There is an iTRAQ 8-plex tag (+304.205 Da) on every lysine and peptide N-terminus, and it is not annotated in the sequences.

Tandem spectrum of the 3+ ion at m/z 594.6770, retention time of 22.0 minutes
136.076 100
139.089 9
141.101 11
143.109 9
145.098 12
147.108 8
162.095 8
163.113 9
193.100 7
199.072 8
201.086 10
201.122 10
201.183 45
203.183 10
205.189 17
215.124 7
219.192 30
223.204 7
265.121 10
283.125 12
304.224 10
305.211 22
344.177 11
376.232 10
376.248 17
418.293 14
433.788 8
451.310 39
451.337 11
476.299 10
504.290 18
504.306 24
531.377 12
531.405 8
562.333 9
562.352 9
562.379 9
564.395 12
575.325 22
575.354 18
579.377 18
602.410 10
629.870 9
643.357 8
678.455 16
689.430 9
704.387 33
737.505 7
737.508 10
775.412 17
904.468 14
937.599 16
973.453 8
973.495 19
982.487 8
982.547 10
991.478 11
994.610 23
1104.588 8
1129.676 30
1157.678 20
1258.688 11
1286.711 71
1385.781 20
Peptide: AQAEAESLVQK (almost certain)
Modifications: only the fixed ones; Formula: C63[13C]14H132N20[15N]2O25; Theoretical neutral mass: 1781.0144 Da; Error: -3.0 ppm; Bonds covered: 10 of 10; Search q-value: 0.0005; Protein: ATP synthase subunit H (TEU_03100, A0A097QSG8); Residues: 48-58; Stretches of unproven order: none
Assigned peaks:
- 305.211: whole tag
- 376.248: b1
- 451.310: y1
- 476.299: a2
- 504.306: b2
- 562.352: y2-NH3
- 575.354: b3
- 579.377: y2
- 678.455: y3
- 704.387: b4
- 775.412: b5
- 904.468: b6
- 973.495: b7-H2O
- 991.478: b7
- 1104.588: b8

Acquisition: Source organism: Thermococcus eurythermalis. Protease for the digest: trypsin. Instrument for these spectra: TripleTOF 5600.